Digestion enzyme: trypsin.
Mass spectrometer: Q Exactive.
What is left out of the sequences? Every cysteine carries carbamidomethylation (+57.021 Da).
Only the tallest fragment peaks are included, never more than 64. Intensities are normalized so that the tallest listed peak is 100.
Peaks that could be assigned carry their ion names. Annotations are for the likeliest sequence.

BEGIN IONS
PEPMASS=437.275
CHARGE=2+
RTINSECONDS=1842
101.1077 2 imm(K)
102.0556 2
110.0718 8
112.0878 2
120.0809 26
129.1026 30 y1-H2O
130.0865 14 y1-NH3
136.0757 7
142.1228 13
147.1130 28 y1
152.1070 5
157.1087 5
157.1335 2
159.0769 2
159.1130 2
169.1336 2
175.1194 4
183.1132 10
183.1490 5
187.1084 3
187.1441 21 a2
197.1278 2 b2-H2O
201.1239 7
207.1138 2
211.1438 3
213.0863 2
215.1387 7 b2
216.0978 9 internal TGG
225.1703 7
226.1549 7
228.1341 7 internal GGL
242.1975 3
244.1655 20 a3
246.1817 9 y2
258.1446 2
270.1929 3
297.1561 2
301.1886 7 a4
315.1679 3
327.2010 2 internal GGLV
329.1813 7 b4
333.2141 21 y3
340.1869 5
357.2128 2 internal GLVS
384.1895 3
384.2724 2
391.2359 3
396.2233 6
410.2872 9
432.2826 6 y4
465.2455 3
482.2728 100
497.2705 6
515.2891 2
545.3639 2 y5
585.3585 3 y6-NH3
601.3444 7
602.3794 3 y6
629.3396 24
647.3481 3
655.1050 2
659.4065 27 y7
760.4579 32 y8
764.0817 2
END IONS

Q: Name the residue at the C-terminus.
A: Lysine, i.e. K.

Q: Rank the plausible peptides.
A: ITGGLVSVK
ID confidence: almost certain, 99%

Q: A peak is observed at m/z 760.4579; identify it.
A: At m/z 760.4579: y8, corresponding to the last 8 residues (TGGLVSVK), charge 1+.

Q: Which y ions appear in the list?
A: y1, y2, y3, y4, y5, y6, y7 and y8.